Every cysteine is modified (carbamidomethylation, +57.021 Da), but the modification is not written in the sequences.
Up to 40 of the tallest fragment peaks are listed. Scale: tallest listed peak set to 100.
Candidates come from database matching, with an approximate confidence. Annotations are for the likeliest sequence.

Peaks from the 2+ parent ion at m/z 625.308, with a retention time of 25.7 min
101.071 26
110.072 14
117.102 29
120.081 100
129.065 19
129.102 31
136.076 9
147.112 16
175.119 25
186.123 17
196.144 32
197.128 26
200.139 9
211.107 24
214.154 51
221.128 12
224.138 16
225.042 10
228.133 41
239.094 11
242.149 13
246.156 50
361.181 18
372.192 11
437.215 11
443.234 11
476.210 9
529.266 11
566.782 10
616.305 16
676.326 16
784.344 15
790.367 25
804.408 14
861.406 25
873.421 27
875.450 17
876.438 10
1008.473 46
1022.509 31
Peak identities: 101.071 -> a1; 120.081 -> Imm-F; 175.119 -> y1; 214.154 -> a2; 224.138 -> b2-H2O; 242.149 -> b2; 246.156 -> y2; 361.181 -> y3; 372.192 -> b3-NH3; 443.234 -> b4-NH3; 476.210 -> y4; 616.305 -> parent-H2O 2+; 676.326 -> y6; 790.367 -> y7; 861.406 -> y8; 1008.473 -> y9
Peptide call: QIFANTVDN[+0.9840]AR - high
Mods: deamidation on N9
Formula: C53H84N16O19
Intensity explained: 51%
Bonds covered: 8 of 10
Taxon: Homo sapiens
Observed mass: 1248.601 Da
Residues the ladder does not order: Q1-I2, T6-V7

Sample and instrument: The sample analysed here came from Homo sapiens. Chromosome-centric human proteome profiling (chromosomes 1, 8 and 20) of two hepatocellular carcinoma cell lines, MHCC97H and HCCLM3. Each cell line lysate was digested, fractionated into 24 reversed-phase fractions and analysed in two technical replicates. Ion dissociation was performed by HCD.